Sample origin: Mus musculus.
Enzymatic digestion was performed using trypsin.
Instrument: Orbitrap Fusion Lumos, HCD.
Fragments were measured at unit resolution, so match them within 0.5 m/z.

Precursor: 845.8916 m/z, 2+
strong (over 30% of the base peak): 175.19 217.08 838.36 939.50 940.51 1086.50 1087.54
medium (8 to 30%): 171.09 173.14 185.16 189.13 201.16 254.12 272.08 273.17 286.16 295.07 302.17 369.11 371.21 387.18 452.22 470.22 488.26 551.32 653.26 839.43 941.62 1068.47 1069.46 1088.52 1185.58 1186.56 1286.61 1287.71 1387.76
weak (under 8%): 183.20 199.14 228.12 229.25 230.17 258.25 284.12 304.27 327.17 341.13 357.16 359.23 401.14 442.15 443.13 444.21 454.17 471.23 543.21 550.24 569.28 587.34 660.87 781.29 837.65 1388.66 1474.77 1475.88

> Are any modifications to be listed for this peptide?
None.

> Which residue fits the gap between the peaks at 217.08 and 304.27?
A residue mass of 87.03, that of serine (S), matches the observed gap of 87.19.

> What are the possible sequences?
#1 SESTTVFTGQCFIDR (confidence 99%)

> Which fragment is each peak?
[(175.19, "y_1"), (550.24, "y_4"), (653.26, "y_5"), (781.29, "y_6"), (838.36, "y_7"), (939.50, "y_8"), (470.22, "y_8 2+"), (1086.50, "y_9"), (1185.58, "y_10"), (1286.61, "y_11"), (1387.76, "y_12"), (1474.77, "y_13"), (217.08, "b_2"), (304.27, "b_3"), (272.08, "y_2-H2O"), (1068.47, "y_9-H2O"), (1069.46, "y_9-NH3"), (199.14, "b_2-H2O"), (286.16, "b_3-H2O"), (387.18, "b_4-H2O"), (488.26, "b_5-H2O"), (587.34, "b_6-H2O"), (189.13, "a_2"), (839.43, "y_7 isotope"), (940.51, "y_8 isotope"), (1087.54, "y_9 isotope"), (1287.71, "y_11 isotope"), (1388.66, "y_12 isotope"), (1475.88, "y_13 isotope")]

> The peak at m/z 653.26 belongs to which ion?
What appears at m/z 653.26 is y_5, namely the last 5 residues (CFIDR), charge 1+.

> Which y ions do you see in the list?
y1, y4, y5, y6, y7, y8, y9, y10, y11, y12 and y13.

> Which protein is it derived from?
Avidin (AVD, P02701, Gallus gallus), residues 97 to 111.